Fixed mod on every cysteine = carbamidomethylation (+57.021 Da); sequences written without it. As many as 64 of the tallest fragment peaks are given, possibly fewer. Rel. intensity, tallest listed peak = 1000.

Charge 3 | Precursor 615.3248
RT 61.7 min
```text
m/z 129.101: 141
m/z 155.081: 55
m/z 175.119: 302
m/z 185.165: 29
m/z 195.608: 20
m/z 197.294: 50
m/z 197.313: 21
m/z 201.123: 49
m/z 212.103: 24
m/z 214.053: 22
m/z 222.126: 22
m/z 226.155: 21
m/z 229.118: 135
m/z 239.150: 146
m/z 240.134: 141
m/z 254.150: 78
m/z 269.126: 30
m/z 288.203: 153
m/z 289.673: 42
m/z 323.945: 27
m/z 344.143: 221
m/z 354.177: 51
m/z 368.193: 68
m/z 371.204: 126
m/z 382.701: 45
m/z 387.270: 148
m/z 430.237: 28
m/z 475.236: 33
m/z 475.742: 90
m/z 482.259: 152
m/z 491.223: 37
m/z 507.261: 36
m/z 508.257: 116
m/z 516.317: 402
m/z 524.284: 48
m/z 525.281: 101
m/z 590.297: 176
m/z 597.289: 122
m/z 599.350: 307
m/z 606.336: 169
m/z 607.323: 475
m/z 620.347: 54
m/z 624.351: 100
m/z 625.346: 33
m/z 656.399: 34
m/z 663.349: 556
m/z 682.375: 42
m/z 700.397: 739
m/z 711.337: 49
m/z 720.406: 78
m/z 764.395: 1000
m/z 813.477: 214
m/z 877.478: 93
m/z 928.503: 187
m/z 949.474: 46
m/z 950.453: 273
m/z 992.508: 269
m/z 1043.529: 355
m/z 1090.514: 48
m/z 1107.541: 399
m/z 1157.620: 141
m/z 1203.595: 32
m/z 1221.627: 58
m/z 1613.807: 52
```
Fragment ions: 764.395 is y6 | 700.397 is y6-CH4SO | 663.349 is y5 | 607.323 is b6-NH3 | 516.317 is y4 | 1107.541 is y9 | 599.350 is y5-CH4SO | 175.119 is y1 | 950.453 is b9-NH3 | 992.508 is y8 | 344.143 is int LDD | 813.477 is y7-CH4SO | 606.336 is b6-H2O | 288.203 is y2 | 482.259 is int PGVLD | 387.270 is y3 | 239.150 is b2-H2O | 240.134 is b2-NH3 | 229.118 is int LD | 371.204 is b3 | 597.289 is int PGVLDD | 508.257 is b5-NH3 | 525.281 is b5 | 624.351 is b6 | 877.478 is y7 | 475.742 is b9-NH3²⁺ | 720.406 is b7-NH3 | 254.150 is int PGV | 368.193 is int NPGV | 155.081 is int PG | 354.177 is b3-NH3 | 201.123 is int LD-CO | 1090.514 is y9-NH3 | 949.474 is b9-H2O | 382.701 is y6²⁺ | 507.261 is b5-H2O | 475.236 is b9-H2O²⁺ | 1203.595 is y10-NH3 | 269.126 is int NPG | 430.237 is y7-H2O²⁺ | 212.103 is int NP
Interpretation: QKNPGVLDDLTM(ox)EVLR (99%)
Mods: oxidation on M12
Monoisotopic mass: 1842.9509 Da
Explained intensity: 82%
Bonds covered: 12 of 15
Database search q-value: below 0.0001
Measured neutral mass: 1842.953 Da

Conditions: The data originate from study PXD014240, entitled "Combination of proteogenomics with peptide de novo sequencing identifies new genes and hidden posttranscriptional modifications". The sample was sourced from Sordaria macrospora. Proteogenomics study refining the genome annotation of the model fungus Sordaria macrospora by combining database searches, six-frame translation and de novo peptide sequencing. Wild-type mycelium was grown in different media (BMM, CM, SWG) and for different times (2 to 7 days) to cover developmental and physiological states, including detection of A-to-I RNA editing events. Sample conditions: strain: R19027 (wild type); genotype: wild type; genome: PRJNA391581; material: mycelium; time: 7 days; medium: BMM liquid medium; method: trypsin digestion, pH 8. Proteins were proteolysed with trypsin.